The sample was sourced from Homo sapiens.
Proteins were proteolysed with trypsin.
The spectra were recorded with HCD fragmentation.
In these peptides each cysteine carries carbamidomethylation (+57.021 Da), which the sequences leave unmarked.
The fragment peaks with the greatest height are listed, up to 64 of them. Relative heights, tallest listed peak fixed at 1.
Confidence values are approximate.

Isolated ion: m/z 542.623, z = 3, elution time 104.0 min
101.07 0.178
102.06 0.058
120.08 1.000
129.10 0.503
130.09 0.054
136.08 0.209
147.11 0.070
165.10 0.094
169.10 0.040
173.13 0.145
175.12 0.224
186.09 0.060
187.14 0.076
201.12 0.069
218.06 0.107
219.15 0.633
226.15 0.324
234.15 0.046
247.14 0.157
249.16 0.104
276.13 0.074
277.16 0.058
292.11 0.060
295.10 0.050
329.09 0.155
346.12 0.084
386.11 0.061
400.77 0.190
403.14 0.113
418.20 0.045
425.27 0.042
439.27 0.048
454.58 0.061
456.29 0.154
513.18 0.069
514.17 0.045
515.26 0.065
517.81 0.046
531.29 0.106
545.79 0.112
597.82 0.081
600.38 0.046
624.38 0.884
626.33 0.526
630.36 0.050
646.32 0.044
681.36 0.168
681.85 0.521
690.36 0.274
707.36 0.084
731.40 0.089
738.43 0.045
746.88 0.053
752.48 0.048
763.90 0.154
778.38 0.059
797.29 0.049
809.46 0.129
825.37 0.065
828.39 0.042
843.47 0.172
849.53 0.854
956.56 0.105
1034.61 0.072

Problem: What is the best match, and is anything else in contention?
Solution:
  VFQGCGQPKPAPALR [high]

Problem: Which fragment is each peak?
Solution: 175.12 -> y1, 456.29 -> y4, 624.38 -> y6, 752.48 -> y7, 849.53 -> y8, 425.27 -> y8++, 1034.61 -> y10, 517.81 -> y10++, 597.82 -> y11++, 626.33 -> y12++, 690.36 -> y13++, 763.90 -> y14++, 247.14 -> b2, 439.27 -> y4-NH3, 681.85 -> y13-NH3++, 219.15 -> a2, 169.10 -> internal PA, 186.09 -> internal QG, 218.06 -> internal GC, 226.15 -> internal PK, 276.13 -> internal FQ, 346.12 -> internal QGC, 403.14 -> internal QGCG, 101.07 -> imm(Q), 120.08 -> imm(F)

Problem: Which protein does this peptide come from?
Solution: Glypican-6 (GPC6, Q9Y625), residues 337 to 351.

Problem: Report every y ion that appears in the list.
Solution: y1, y4, y6, y7, y8, y10, y11, y12, y13 and y14.

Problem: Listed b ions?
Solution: b2.

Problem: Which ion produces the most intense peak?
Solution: At m/z 120.08: imm(F), corresponding to the immonium ion of phenylalanine.